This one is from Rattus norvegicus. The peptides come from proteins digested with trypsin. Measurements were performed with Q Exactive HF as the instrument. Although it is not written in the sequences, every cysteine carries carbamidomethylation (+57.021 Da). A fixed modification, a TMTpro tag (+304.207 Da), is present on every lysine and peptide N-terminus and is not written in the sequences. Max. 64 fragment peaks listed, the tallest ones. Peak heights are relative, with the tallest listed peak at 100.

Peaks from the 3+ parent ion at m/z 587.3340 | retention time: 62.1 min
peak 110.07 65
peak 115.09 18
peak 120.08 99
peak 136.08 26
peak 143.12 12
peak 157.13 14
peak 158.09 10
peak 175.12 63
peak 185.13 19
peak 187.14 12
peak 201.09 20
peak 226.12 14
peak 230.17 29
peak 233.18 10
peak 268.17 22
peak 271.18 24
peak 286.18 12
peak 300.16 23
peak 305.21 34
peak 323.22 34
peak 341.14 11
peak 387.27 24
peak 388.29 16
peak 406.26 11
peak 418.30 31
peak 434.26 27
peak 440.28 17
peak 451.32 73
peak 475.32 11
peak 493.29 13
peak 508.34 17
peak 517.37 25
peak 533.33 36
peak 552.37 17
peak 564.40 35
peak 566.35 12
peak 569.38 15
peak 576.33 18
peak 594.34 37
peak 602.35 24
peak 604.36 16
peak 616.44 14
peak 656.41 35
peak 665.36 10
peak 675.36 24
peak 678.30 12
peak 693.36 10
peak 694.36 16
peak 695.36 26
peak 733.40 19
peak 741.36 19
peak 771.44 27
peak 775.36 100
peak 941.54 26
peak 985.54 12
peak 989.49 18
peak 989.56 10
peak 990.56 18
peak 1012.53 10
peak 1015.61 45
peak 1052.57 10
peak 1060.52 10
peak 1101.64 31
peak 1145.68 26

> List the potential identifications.
TSTPQGLDSPALLR
Chance of being right: 0.99
Close rivals: none

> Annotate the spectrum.
y1 = 175.12; b3 = 594.34; y6 = 656.41; whole tag = 305.21; y7 = 771.44; y9 = 941.54; y2-NH3 = 271.18; b3-H2O = 576.33; y5 = 569.38; b2 = 493.29; a3 = 566.35; b1 = 406.26; y1-NH3 = 158.09; b7 = 989.56; y10-NH3 = 1052.57

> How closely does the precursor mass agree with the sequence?
The expected m/z is 587.3340, making the error +0.1 ppm.